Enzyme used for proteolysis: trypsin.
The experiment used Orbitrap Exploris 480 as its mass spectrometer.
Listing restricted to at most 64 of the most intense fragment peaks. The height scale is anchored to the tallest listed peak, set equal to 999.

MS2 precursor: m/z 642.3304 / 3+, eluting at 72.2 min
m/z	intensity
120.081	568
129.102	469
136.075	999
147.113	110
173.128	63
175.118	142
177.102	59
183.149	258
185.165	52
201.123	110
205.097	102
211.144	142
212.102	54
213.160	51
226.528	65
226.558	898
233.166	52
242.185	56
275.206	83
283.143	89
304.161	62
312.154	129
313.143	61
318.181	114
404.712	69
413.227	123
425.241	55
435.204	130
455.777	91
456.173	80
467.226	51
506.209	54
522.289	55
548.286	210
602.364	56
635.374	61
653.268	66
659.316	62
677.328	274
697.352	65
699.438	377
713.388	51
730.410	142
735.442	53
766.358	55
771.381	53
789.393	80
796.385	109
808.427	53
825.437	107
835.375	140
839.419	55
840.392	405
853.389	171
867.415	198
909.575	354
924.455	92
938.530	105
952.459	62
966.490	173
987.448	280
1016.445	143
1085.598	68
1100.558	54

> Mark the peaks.
175.12: y1+ +R; 304.16: y2+ +E; 435.20: y3+ +M; 548.29: y4+ +L; 677.33: y5+ +E; 840.39: y6+ +Y; 987.45: y7+ +F; 1100.56: y8+ +I; 242.19: b2+ +KI; 825.44: b7+; 413.23: b7++; 938.53: b8+ +I; 1085.60: b9+ +F; 659.32: y5-H2O+; 808.43: b7-NH3+; 404.71: b7-NH3++; 867.42: b14-NH3++; 212.10: internal-PN; 456.17: internal-PNED; 120.08: Imm-F; 136.08: Imm-Y

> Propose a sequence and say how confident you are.
KIKPNEDIFYELMER (almost certain, 99%)

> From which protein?
Haloacid dehalogenase superfamily enzyme, subfamily IA (Ferpe_0148, H9U9V8), residues 143 to 157 (shared; other genes: 1).

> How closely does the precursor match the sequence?
The calculated m/z comes out at 642.3328, for an error of -3.7 ppm.

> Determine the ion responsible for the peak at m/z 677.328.
That peak, m/z 677.328, is y5+: the last 5 residues (ELMER), charge 1+.